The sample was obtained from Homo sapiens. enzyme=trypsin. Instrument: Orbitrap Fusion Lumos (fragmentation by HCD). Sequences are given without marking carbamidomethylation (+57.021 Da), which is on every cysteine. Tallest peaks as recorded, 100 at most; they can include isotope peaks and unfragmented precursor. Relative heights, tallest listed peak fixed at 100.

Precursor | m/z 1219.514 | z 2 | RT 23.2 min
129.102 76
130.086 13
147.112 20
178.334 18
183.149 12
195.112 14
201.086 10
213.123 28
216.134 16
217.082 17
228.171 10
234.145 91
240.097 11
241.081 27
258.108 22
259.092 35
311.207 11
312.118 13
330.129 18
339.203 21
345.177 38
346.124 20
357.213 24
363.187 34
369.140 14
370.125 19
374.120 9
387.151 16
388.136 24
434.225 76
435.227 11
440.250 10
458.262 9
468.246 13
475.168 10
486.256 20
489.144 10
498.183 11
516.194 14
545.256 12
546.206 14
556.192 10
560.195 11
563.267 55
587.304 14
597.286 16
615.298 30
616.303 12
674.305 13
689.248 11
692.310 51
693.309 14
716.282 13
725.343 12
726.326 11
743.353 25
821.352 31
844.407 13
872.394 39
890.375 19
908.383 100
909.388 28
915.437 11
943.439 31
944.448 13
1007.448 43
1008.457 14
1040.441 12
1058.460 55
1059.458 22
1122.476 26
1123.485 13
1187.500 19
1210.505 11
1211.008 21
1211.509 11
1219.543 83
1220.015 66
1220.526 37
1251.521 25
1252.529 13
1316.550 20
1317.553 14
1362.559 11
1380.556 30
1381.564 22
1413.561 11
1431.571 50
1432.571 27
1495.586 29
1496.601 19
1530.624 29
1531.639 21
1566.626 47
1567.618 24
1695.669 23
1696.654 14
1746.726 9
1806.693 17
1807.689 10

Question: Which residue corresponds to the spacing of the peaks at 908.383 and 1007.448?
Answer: The two peaks differ by 99.065; this matches valine (V), residue mass 99.068.

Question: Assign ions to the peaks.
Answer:
| m/z | ion |
|---|---|
| 147.112 | y1 |
| 234.145 | y2 |
| 363.187 | y3 |
| 434.225 | y4 |
| 563.267 | y5 |
| 692.310 | y6 |
| 821.352 | y7 |
| 908.383 | y8 |
| 1007.448 | y9 |
| 1122.476 | y10 |
| 1251.521 | y11 |
| 1380.556 | y12 |
| 1495.586 | y13 |
| 1566.626 | y14 |
| 1695.669 | y15 |
| 228.171 | b2 |
| 357.213 | b3 |
| 486.256 | b4 |
| 615.298 | b5 |
| 743.353 | b6 |
| 872.394 | b7 |
| 943.439 | b8 |
| 1058.460 | b9 |
| 1187.500 | b10 |
| 1316.550 | b11 |
| 1431.571 | b12 |
| 716.282 | b12²⁺ |
| 1530.624 | b13 |
| 1746.726 | b15 |
| 129.102 | y1-H2O |
| 130.086 | y1-NH3 |
| 216.134 | y2-H2O |
| 345.177 | y3-H2O |
| 545.256 | y5-H2O |
| 674.305 | y6-H2O |
| 890.375 | y8-H2O |
| 1362.559 | y12-H2O |
| 1806.693 | y16-NH3 |
| 339.203 | b3-H2O |
| 468.246 | b4-H2O |
| 597.286 | b5-H2O |
| 725.343 | b6-H2O |
| 726.326 | b6-NH3 |
| 1040.441 | b9-H2O |
| 1413.561 | b12-H2O |
| 458.262 | a4 |
| 587.304 | a5 |
| 844.407 | a7 |
| 915.437 | a8 |
| 1210.505 | p-H2O²⁺ |
| 1211.008 | p-NH3²⁺ |
| 201.086 | int. EA |
| 217.082 | int. SE |
| 240.097 | int. EQ-H2O |
| 241.081 | int. EE-H2O |
| 258.108 | int. EQ |
| 259.092 | int. EE |
| 312.118 | int. EEA-H2O |
| 330.129 | int. EEA |
| 346.124 | int. SEE |
| 369.140 | int. EEQ-H2O |
| 370.125 | int. EEE-H2O |
| 374.120 | int. DEE |
| 387.151 | int. EEQ |
| 388.136 | int. EEE |
| 475.168 | int. SEEE |
| 489.144 | int. DEED |
| 516.194 | int. EEEQ |
| 435.227 | y4 M+1 |
| 616.303 | b5 M+1 |
| 693.309 | y6 M+1 |
| 909.388 | y8 M+1 |
| 944.448 | b8 M+1 |
| 1008.457 | y9 M+1 |
| 1059.458 | b9 M+1 |
| 1123.485 | y10 M+1 |
| 1211.509 | p-NH3²⁺ M+1 |
| 1252.529 | y11 M+1 |
| 1317.553 | b11 M+1 |
| 1381.564 | y12 M+1 |
| 1432.571 | b12 M+1 |
| 1496.601 | y13 M+1 |
| 1531.639 | b13 M+1 |
| 1567.618 | y14 M+1 |
| 1807.689 | y16-NH3 M+1 |

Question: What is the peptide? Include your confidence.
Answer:
- KVEEEQEADEEDVSEEEAESK 0.99

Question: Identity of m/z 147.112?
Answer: Identity of m/z 147.112: y1 - the last residue (K), charge 1+.